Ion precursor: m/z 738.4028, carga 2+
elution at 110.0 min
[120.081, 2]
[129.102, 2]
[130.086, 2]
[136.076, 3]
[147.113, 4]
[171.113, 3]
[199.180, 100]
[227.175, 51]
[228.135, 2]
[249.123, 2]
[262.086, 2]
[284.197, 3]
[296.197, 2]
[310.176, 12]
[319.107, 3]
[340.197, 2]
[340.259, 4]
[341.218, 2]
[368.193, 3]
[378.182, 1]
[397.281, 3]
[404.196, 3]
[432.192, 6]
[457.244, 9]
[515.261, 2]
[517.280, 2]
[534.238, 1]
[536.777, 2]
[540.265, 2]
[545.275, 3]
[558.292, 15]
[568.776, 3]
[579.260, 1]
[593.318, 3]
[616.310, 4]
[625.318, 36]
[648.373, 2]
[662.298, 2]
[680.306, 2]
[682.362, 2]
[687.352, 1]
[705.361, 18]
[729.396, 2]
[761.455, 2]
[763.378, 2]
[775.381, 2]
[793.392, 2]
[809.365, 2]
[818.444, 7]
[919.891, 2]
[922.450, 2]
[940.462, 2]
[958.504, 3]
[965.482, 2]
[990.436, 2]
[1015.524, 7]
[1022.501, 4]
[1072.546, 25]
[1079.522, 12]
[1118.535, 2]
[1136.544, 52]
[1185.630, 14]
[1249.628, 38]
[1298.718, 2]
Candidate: IIIGGGM[+15.9949]IFTFYK (near certain, 99%)
Calculated monoisotopic mass: 1474.7894 Da | Precursor error: +1.1 ppm | Intensity explained: 90% | Bond coverage: 11 of 12 | Neutral mass: 1474.791 Da | Order taken from the database: none
Matched peaks: 120.081 [imm F] | 129.102 [y1-H2O] | 130.086 [y1-NH3] | 136.076 [imm Y] | 147.113 [y1] | 171.113 [internal IG] | 199.180 [a2] | 227.175 [b2] | 228.135 [internal IGG] | 249.123 [internal FT] | 262.086 [internal GGM[+15.9949]] | 284.197 [internal IIG] | 310.176 [y2] | 319.107 [internal GGGM[+15.9949]] | 340.259 [b3] | 341.218 [internal IIGG] | 397.281 [b4] | 457.244 [y3] | 536.777 [y10-CH4SO++] | 540.265 [y9++] | 558.292 [y4] | 568.776 [y10++] | 593.318 [y11-CH4SO++] | 616.310 [y11-H2O++] | 625.318 [y11++] | 687.352 [y5-H2O] | 705.361 [y5] | 729.396 [precursor-H2O++] | 818.444 [y6] | 958.504 [y8-CH4SO] | 965.482 [y7] | 1015.524 [y9-CH4SO] | 1022.501 [y8] | 1072.546 [y10-CH4SO] | 1079.522 [y9] | 1118.535 [y10-H2O] | 1136.544 [y10] | 1185.630 [y11-CH4SO] | 1249.628 [y11] | 1298.718 [y12-CH4SO]

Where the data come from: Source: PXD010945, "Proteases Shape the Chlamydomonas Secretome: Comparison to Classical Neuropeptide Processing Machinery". Organism(s): Chlamydomonas reinhardtii. Soluble secretome of mating Chlamydomonas reinhardtii gametes (plus and minus mixed) was analysed to find proteases and cleaved extracellular matrix proteins such as pherophorins. Proteins were fractionated by SDS-PAGE gel slices and identified by LC-MS/MS. Runs are replicate secretome preparations without a comparison between conditions. Sample details: material: soluble secretome of mating gametes; extract: SDS-PAGE gel slice, tryptic digest. The protein sample was treated with trypsin for digestion. What were the spectra measured on? Orbitrap Fusion.